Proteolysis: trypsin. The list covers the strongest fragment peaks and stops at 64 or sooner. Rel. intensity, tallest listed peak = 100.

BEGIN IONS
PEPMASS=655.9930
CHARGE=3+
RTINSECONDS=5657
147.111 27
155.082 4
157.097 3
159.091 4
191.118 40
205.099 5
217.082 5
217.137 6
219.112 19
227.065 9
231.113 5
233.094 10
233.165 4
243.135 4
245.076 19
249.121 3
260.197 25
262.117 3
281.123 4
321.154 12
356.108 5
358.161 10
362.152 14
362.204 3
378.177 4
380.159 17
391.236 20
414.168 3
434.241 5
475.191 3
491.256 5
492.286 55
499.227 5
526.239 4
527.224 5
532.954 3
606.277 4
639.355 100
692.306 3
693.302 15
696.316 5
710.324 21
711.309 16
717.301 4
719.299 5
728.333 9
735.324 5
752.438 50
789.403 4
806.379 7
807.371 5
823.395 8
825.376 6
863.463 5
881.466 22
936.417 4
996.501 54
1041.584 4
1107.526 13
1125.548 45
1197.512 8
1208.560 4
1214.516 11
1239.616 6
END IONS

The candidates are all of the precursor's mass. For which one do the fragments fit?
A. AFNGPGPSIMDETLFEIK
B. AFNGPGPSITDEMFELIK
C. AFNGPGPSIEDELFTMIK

(C)

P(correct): 99%
Annotated peaks: [(147.111, "y1"), (155.082, "internal GP"), (191.118, "a2"), (205.099, "internal TM-CO"), (217.082, "internal ED-CO"), (219.112, "b2"), (227.065, "internal ED-H2O"), (231.113, "internal FT-H2O"), (233.094, "internal TM"), (243.135, "internal IE"), (245.076, "internal ED"), (249.121, "internal FT"), (260.197, "y2"), (262.117, "internal FN"), (358.161, "internal IED"), (362.204, "internal LFT"), (391.236, "y3"), (492.286, "y4"), (526.239, "b6-H2O"), (527.224, "b6-NH3"), (639.355, "y5"), (710.324, "b8-H2O"), (711.309, "b8-NH3"), (728.333, "b8"), (752.438, "y6"), (823.395, "b9-H2O"), (863.463, "y7-H2O"), (881.466, "y7"), (996.501, "y8"), (1107.526, "y9-H2O"), (1125.548, "y9"), (1197.512, "b12-NH3"), (1214.516, "b12")]